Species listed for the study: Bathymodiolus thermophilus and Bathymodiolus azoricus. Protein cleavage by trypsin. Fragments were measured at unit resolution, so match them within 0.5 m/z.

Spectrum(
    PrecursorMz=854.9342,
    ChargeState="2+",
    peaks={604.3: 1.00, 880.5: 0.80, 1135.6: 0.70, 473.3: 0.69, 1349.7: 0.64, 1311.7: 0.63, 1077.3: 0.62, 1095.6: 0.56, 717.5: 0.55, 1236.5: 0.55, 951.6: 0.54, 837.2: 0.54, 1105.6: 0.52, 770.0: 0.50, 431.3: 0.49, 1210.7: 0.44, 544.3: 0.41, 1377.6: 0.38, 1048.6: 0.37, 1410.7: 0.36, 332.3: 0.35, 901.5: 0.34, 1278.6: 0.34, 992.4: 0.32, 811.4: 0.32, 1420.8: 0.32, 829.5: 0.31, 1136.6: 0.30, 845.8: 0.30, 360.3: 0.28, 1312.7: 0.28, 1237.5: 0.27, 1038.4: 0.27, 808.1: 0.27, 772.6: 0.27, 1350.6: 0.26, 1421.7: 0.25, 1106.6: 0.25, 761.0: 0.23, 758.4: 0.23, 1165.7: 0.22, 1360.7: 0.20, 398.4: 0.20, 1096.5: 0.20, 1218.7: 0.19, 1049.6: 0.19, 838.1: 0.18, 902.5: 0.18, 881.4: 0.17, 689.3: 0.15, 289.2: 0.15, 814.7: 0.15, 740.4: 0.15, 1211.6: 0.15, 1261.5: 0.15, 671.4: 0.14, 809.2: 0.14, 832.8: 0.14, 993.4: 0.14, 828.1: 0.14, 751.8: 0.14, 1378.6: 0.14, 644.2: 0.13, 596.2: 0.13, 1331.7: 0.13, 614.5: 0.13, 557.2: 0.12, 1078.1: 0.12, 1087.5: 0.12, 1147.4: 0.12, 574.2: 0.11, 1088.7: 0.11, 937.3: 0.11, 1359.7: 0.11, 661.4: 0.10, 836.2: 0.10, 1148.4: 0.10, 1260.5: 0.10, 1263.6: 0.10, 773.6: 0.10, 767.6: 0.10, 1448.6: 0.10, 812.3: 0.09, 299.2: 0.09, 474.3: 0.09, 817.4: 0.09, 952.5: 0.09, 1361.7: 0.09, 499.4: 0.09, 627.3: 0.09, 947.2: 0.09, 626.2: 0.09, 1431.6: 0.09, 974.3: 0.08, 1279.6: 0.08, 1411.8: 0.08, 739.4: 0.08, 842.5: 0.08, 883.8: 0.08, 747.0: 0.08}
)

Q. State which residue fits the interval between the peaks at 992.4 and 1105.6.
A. The gap equals 113.2 and corresponds to leucine or isoleucine (L/I), which has a residue mass of 113.1.

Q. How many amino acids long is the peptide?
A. It has 16 residues.

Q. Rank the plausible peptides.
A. AVQVTDGSAYLMLANR (0.99)

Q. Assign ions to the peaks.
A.
y2	289.2
b3	299.2
y3	360.3
y4	473.3
y4 isotope	474.3
b5	499.4
y5	604.3
b6	614.5
b7	671.4
y6	717.5
b8-H2O	740.4
b8	758.4
y14++	770.0
b9-H2O	811.4
b9-H2O isotope	812.3
b9	829.5
precursor-H2O++	845.8
y7	880.5
y7 isotope	881.4
y8	951.6
y8 isotope	952.5
b10	992.4
b10 isotope	993.4
y9	1038.4
b11-H2O	1087.5
y10	1095.6
y10 isotope	1096.5
b11	1105.6
b11 isotope	1106.6
y11	1210.7
y11 isotope	1211.6
b12-H2O	1218.7
b12	1236.5
b12 isotope	1237.5
y12	1311.7
y12 isotope	1312.7
b13-H2O	1331.7
b13	1349.7
b13 isotope	1350.6
y13	1410.7
y13 isotope	1411.8
b14	1420.8
b14 isotope	1421.7

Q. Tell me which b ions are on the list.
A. b3, b5, b6, b7, b8, b9, b10, b11, b12, b13 and b14.

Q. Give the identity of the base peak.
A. The peak at m/z 604.3 belongs to y5, i.e. the last 5 residues (MLANR), charge 1+.

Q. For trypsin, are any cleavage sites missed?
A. No missed cleavages.